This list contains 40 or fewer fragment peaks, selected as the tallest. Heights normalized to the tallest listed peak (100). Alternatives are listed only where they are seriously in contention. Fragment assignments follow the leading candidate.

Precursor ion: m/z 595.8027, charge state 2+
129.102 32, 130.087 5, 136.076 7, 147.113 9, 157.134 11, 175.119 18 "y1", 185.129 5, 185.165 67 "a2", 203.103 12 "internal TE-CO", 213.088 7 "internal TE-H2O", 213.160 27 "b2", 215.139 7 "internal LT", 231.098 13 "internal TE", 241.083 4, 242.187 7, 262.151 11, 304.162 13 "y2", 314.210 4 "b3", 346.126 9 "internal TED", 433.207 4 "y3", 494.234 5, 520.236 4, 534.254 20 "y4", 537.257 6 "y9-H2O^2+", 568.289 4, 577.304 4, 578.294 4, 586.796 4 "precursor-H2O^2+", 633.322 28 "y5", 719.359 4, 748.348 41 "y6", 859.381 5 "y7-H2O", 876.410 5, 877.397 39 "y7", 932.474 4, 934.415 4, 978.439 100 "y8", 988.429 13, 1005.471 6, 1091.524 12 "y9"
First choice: VLTEDVTEER (90%)
Precursor error: +6.9 ppm | Matched intensity: 75%

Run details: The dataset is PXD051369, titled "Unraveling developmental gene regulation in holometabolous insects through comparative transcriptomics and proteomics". Species: Bombyx mori. Recorded for this sample: material: whole animal; time: pupa, day 3 post-pupation; stage: pupa. Proteins were proteolysed with trypsin. These are HCD spectra acquired on Orbitrap Exploris 480.